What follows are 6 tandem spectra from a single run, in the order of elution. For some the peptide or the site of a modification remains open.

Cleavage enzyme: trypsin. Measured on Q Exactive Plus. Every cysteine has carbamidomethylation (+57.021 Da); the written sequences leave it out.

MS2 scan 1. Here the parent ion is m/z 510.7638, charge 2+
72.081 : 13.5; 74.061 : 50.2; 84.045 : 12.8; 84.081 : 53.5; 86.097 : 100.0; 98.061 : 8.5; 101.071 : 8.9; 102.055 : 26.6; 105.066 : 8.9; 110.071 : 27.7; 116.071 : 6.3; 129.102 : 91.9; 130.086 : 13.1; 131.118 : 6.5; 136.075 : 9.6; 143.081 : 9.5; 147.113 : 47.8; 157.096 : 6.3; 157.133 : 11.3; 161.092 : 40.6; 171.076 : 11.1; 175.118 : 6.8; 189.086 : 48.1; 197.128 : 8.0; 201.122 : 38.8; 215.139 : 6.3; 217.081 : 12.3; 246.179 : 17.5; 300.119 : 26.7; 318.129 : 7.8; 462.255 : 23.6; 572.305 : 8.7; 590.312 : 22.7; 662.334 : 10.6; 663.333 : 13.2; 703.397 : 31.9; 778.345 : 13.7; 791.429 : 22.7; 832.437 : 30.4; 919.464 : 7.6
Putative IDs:
* TSEIQSQ[+0.9840]VK: highly likely, 95%
Elemental formula: C42H73N11O18
Share of listed intensity explained: 77%
Annotation: 86.097 imm. L/I, 129.102 y1-H2O, 84.081 imm. K-NH3, 74.061 a1, 189.086 b2, 147.113 y1, 161.092 a2, 703.397 y6, 832.437 y7, 300.119 b3-H2O, 102.055 imm. E, 462.255 y4, 590.312 y5, 246.179 y2, 72.081 imm. V, 130.086 y1-NH3, 84.045 imm. E-H2O, 217.081 int SE, 171.076 b2-H2O, 101.071 imm. Q, 572.305 y5-H2O, 318.129 b3, 919.464 y8

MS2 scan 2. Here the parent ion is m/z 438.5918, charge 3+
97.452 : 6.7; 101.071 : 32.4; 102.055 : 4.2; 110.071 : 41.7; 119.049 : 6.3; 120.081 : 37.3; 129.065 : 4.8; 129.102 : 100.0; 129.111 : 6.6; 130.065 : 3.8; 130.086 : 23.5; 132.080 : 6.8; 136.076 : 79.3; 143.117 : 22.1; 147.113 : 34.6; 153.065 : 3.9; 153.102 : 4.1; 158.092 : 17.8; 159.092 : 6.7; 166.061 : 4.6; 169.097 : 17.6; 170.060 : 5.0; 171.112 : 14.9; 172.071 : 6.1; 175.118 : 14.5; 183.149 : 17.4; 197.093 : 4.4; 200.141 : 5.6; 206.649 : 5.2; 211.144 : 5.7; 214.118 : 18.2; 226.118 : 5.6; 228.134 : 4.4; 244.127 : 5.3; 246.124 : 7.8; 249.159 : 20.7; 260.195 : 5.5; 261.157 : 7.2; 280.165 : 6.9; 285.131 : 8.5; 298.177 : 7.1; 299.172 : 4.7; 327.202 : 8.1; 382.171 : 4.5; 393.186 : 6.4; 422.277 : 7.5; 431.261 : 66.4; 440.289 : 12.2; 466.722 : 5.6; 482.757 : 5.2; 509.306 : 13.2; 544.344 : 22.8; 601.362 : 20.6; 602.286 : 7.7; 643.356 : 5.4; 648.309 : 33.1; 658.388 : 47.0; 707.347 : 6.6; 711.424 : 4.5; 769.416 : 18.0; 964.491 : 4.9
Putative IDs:
* KTPLSQGGIGNIK with an M+1 precursor: almost certain, 99%
Elemental formula: C57H101N17O18
Share of listed intensity explained: 46%
Annotation: 129.102 y1-H2O, 431.261 y4, 658.388 y7, 147.113 y1, 101.071 imm. Q, 130.086 y1-NH3, 544.344 y5, 601.362 y6, 769.416 b8, 509.306 b5-H2O, 440.289 b4, 327.202 b3, 422.277 b4-H2O, 298.177 int PLS, 280.165 int PLS-H2O, 260.195 y2, 228.134 int GGI

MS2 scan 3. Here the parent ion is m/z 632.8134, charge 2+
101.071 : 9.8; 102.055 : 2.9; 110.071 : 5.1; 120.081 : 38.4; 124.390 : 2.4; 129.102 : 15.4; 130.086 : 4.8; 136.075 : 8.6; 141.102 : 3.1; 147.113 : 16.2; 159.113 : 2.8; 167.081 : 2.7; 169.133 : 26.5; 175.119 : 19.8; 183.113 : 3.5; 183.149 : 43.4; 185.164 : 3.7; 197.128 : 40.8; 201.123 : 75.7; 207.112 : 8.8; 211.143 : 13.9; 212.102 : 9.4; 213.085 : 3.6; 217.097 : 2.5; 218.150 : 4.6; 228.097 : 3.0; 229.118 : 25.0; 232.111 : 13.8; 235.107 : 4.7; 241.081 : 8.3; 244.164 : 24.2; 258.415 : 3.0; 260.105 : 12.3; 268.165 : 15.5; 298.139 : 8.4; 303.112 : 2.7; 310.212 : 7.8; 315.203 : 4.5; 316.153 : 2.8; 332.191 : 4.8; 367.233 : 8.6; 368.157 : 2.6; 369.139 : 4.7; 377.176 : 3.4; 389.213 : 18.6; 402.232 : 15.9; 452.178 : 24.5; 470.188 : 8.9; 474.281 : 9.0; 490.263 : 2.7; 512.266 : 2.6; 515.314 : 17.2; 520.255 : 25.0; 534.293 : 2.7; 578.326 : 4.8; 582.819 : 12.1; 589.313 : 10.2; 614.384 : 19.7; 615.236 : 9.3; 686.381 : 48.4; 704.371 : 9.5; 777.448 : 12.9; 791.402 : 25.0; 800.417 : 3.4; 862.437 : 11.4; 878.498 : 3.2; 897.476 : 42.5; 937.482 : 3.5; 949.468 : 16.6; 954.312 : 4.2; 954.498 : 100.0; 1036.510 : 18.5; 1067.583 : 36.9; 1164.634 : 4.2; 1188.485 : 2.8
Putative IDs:
* DLSSASAIMGNAK: almost certain, 99%
Elemental formula: C51H89N15O20S
Share of listed intensity explained: 27%
Annotation: 201.123 a2, 229.118 b2, 520.255 y5, 791.402 y8, 389.213 y4, 1036.510 y11, 949.468 y10, 147.113 y1, 129.102 y1-H2O, 862.437 y9, 704.371 y7, 298.139 b3-H2O, 332.191 y3, 130.086 y1-NH3, 218.150 y2, 316.153 b3, 303.112 int MGN

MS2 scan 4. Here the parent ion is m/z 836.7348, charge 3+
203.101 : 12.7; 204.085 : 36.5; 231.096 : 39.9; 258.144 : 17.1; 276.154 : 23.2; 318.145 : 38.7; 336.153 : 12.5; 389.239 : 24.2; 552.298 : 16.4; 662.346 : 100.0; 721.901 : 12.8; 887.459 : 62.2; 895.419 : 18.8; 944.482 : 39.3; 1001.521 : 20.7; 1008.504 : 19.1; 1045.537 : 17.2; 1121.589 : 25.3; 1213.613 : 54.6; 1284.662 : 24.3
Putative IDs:
* SFTLASSSDN[+0.9840]GVGAPATGPGAPGPYTK: highly likely, 90%
Elemental formula: C109H166N28O40
Share of listed intensity explained: 57%
Annotation: 662.346 y6, 887.459 y9, 1213.613 y13, 944.482 y10, 318.145 b3-H2O, 1284.662 y14, 1045.537 y11, 336.153 b3

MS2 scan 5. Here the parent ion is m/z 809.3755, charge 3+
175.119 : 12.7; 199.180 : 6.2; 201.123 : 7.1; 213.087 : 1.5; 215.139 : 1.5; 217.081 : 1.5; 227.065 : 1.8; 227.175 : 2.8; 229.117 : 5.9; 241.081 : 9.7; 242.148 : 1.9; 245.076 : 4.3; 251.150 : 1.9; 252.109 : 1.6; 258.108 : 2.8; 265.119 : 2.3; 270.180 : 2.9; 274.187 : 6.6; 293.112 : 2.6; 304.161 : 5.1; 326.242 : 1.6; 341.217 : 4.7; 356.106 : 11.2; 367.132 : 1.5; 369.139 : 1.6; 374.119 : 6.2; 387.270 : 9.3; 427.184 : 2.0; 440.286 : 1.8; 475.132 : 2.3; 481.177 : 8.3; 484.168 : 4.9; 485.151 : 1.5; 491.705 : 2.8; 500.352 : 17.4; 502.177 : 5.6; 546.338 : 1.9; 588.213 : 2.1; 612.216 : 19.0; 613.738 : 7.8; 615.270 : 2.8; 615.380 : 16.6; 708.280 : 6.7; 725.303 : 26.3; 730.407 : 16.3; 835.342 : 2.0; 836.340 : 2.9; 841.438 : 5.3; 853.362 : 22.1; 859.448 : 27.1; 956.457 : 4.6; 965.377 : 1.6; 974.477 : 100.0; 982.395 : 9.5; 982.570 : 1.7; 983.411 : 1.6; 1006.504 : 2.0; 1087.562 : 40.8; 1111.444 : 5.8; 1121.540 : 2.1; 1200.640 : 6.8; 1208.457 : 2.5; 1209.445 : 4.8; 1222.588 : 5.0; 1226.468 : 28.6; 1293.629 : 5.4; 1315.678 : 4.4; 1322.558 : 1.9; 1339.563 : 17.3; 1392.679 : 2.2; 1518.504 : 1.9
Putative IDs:
* NN[+0.9840]HNMLQEEDLIDEDDILVR: about even, 55%
* N[+0.9840]NHNMLQEEDLIDEDDILVR: less likely, 35%
* NNHN[+0.9840]MLQEEDLIDEDDILVR: less likely, 10%
The peaks do not settle the modification site.
Annotation for the first candidate: 974.477 y8, 1087.562 y9, 1226.468 b10, 859.448 y7, 725.303 b6, 853.362 b7, 612.216 b5, 500.352 y4, 1339.563 b11, 615.380 y5, 730.407 y6, 175.119 y1, 356.106 int EED-H2O, 982.395 b8, 387.270 y3, 481.177 b4, 613.738 b10 2+, 201.123 int DL-CO, 1200.640 y10, 708.280 b6-NH3, 274.187 y2, 199.180 int LI-CO, 374.119 int EED, 229.117 int DL, 1111.444 b9, 502.177 int QEED, 841.438 y7-H2O, 1209.445 b10-NH3, 956.457 y8-H2O, 1315.678 y11, 245.076 int ED, 836.340 b7-NH3, 258.108 int QE, 491.705 b8 2+, 227.175 int LI, 1208.457 b10-H2O, 475.132 int DEDD, 427.184 b7 2+, 835.342 b7-H2O, 242.148 int LQ, 227.065 int ED-H2O, 252.109 int HN, 965.377 b8-NH3, 326.242 int ILV, 217.081 int ED-CO, 367.132 b3

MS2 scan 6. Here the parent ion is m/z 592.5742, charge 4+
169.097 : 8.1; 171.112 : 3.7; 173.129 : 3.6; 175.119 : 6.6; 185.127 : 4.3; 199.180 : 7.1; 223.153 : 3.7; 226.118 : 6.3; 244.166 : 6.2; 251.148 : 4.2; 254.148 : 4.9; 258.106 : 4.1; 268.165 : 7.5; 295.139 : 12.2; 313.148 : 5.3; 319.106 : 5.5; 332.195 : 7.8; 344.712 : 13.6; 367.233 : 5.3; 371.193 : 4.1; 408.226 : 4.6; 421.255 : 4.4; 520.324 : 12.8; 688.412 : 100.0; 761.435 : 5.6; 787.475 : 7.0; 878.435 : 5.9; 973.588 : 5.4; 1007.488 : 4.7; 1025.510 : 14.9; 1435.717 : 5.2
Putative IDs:
* ITYYHLSFPTNIQVPAVVFR with an M+2 precursor: highly likely, 90%
Elemental formula: C114H169N27O28
Share of listed intensity explained: 75%
Annotation: 688.412 y6, 1025.510 b8, 344.712 y6 2+, 520.324 y4, 295.139 int PTN-H2O, 169.097 int PA, 268.165 int VPA, 787.475 y7, 175.119 y1, 878.435 b7, 313.148 int PTN, 367.233 int VPAV, 1007.488 b8-H2O, 421.255 y3, 251.148 int HL, 223.153 int HL-CO, 171.112 int AV